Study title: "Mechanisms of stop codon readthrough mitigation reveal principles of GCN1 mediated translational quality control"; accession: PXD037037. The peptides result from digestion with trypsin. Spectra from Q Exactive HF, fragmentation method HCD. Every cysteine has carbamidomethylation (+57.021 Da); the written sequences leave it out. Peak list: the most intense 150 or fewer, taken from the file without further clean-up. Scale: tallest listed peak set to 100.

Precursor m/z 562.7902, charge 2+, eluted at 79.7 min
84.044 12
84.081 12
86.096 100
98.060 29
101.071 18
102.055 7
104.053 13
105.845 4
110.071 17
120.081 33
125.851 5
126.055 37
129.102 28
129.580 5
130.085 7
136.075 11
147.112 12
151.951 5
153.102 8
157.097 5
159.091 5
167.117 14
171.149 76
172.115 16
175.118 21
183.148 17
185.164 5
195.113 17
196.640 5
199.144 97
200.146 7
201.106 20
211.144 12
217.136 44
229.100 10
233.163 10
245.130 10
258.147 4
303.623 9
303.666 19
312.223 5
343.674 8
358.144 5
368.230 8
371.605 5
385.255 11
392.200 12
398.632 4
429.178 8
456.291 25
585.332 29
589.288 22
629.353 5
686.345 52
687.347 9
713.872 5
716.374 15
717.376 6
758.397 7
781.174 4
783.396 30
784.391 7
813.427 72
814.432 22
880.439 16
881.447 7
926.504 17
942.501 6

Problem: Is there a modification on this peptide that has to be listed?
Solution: No, there is none to report.

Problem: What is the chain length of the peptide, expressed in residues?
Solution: The peptide has 9 residues.

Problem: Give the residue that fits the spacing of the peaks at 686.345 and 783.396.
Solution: A difference of 97.051 is observed; it matches proline (P), residue mass 97.053.

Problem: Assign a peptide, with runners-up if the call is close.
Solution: MLPPPPMWR (99%)

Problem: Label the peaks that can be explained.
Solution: imm L/I = 86.096; imm M = 104.053; imm W = 159.091; y1 = 175.118; a2 = 217.136; b2 = 245.130; y5^2 = 343.674; y6^2 = 392.200; y4 = 589.288; y5 = 686.345; y5 isotope = 687.347; y6 = 783.396; y7 = 880.439; y7 isotope = 881.447